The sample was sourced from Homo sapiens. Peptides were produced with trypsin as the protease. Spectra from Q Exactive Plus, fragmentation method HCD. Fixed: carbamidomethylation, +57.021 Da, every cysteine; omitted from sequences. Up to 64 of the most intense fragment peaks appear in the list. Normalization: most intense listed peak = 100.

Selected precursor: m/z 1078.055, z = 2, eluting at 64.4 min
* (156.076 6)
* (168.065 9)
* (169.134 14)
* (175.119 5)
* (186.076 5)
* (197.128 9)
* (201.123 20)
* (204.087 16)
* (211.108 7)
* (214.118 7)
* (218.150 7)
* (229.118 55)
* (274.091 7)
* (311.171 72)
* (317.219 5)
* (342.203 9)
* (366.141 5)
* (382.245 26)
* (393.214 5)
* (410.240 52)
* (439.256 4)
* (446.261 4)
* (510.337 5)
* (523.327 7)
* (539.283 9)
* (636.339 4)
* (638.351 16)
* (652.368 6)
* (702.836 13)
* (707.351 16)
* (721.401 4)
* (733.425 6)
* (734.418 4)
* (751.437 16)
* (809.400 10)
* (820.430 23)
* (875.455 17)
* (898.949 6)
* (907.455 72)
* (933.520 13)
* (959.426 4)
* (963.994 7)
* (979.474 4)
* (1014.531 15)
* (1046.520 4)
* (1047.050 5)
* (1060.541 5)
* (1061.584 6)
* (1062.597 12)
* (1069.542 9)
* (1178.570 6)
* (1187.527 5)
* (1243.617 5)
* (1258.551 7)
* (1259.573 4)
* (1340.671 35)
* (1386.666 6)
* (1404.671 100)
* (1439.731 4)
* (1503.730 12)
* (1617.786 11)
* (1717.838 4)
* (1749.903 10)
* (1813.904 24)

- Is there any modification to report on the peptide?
  Yes; oxidation on M14.

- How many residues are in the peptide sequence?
  19 residues long.

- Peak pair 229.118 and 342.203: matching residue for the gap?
  The gap comes to 113.085. The residue that fits is leucine or isoleucine (L/I), residue mass 113.084.

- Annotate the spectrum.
  218.150 → y2 +AK
317.219 → y3 +V
446.261 → y4 +E
979.474 → y8
1178.570 → y10 +AQ
1404.671 → y12 +PE
702.836 → y12++
1503.730 → y13 +V
1617.786 → y14 +N
809.400 → y14++
1813.904 → y16 +PV
907.455 → y16++
963.994 → y17++ +I
229.118 → b2 +EV
342.203 → b3 +I
439.256 → b4 +P
652.368 → b6 +VN
751.437 → b7 +V
1243.617 → y11-CH4SO
1340.671 → y12-CH4SO
1386.666 → y12-H2O
1439.731 → y13-CH4SO
1749.903 → y16-CH4SO
875.455 → y16-CH4SO++
898.949 → y16-NH3++
211.108 → b2-H2O
733.425 → b7-H2O
201.123 → a2
1069.542 → prec-NH3++
169.134 → internal PV-CO
197.128 → internal PV
214.118 → internal VN
311.171 → internal PVN
410.240 → internal PVNV
636.339 → internal PVNVPE

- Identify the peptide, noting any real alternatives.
  EVIPVNVPEAQEEM[Oxidation]KEVAK - 99%

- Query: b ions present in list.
  b2, b3, b4, b6 and b7.

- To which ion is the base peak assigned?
  The m/z 1404.671 peak is y12, meaning the last 12 residues (PEAQEEMKEVAK), charge 1+.

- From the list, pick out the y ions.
  y2, y3, y4, y8, y10, y12, y13, y14, y16 and y17.

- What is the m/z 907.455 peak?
  m/z 907.455 represents y16++, namely the last 16 residues (PVNVPEAQEEMKEVAK), charge 2+.